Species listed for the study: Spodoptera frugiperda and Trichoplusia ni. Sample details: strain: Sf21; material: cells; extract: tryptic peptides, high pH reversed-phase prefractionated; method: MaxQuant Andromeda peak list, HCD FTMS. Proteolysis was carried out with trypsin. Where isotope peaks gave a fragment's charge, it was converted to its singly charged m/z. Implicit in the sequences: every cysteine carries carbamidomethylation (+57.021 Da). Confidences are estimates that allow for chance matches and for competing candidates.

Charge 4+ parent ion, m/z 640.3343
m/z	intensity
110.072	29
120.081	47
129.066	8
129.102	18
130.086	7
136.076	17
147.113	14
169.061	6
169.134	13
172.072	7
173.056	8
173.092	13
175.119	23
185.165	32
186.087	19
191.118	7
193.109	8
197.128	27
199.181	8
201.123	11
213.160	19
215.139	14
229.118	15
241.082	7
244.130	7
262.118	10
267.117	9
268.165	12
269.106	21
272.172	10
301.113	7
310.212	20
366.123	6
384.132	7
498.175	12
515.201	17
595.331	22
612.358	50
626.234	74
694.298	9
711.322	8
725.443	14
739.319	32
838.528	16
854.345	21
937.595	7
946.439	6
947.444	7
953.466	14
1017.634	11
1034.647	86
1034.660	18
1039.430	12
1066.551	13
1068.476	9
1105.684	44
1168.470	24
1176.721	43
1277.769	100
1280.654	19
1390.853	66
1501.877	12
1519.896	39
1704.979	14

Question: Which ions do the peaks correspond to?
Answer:
  110.072 Imm-H
  169.134 int(PV-CO)
  173.056 int(DG)
  173.092 int(TA)
  175.119 y1
  185.165 int(VL-CO)
  186.087 int(GQ)
  197.128 int(PV)
  201.123 int(ID-CO)
  213.160 int(VL)
  215.139 int(IT)
  229.118 int(ID)
  244.130 int(TAA)
  268.165 int(APV)
  269.106 b2
  272.172 y2
  301.113 int(DGQ)
  310.212 int(PVL)
  366.123 b3-H2O
  384.132 b3
  498.175 b5
  595.331 y5-NH3
  612.358 y5
  626.234 b6
  711.322 a7
  725.443 y6
  739.319 b7
  838.528 y7
  854.345 b8
  937.595 y8
  1034.647 y9
  1039.430 b10
  1105.684 y10
  1168.470 b11
  1176.721 y11
  1277.769 y12
  1390.853 y13
  1501.877 y14-H2O
  1519.896 y14
  1704.979 y16

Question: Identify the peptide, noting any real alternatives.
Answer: HMDGGQIDGQEITAAPVLIPSRPR 99%

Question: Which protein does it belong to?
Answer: RNA-binding protein with serine-rich domain 1-A (LOC118269316, A0A9R0D4W5, Spodoptera frugiperda), residues 209 to 232.